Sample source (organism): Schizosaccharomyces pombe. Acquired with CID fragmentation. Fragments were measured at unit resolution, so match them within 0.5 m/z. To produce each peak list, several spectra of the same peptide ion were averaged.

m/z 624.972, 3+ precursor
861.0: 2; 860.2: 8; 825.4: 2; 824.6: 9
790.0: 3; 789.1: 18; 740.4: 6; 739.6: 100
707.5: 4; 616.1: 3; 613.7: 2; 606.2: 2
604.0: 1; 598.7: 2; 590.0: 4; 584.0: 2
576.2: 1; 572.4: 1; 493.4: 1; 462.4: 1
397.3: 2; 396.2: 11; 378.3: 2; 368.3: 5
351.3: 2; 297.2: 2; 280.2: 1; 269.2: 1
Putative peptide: GPAAVPVDQDAGM[Oxidation]GYRPR, 0.90
Formula: C79H125N25O26S
Monoisotopic mass: 1871.8948 Da
Intensity explained: 82%
Bonds covered: 6 of 17
From protein: ATP-dependent RNA helicase ded1 (ded1, O13370)
Taxon: Schizosaccharomyces pombe
Residues whose order the peaks leave open: P6-D8, Q9-R18
Marked peaks: 584.0 y10 2+; 739.6 y13 2+ +PVD; 789.1 y14 2+ +V; 824.6 y15 2+ +A; 860.2 y16 2+ +A; 606.2 y17 3+ +P; 297.2 b4; 396.2 b5 +V; 707.5 b8 +PVD; 378.3 b5-H2O; 368.3 a5; 397.3 b5 iso1